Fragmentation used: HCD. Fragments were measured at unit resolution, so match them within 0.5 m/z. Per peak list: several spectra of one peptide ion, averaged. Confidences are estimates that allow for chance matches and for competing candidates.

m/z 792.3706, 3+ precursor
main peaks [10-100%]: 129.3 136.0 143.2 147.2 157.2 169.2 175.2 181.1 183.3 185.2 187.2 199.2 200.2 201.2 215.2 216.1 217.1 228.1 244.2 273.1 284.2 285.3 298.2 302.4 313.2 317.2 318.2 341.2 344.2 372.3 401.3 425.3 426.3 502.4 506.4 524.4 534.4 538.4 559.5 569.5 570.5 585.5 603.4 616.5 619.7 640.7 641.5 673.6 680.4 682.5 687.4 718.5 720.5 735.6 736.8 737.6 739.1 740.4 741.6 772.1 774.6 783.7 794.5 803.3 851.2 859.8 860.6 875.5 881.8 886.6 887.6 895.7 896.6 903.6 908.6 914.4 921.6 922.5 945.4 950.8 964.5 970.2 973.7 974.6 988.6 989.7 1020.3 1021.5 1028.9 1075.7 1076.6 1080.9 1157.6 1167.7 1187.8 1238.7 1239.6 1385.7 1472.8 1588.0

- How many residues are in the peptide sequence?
  Number of residues: 21.

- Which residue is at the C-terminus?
  Arginine, symbol R.

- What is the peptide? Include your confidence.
  TLSQGVAMDSFYSTFHTTPER
Reliability: 99%

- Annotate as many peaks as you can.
  - 157.2: y1-H2O
- 175.2: y1
- 187.2: a2
- 201.2: y3++
- 215.2: b2
- 284.2: b3-H2O
- 302.4: y5++ or b3
- 401.3: y3
- 502.4: y4
- 538.4: y9++
- 569.5: b11++
- 603.4: y5
- 740.4: y6
- 794.5: y13++
- 895.7: y15++
- 903.6: b9
- 945.4: y16++
- 973.7: y17++
- 988.6: y8
- 989.7: y8 isotope
- 1075.7: y9
- 1076.6: y9 isotope
- 1238.7: y10
- 1239.6: y10 isotope
- 1385.7: y11
- 1472.8: y12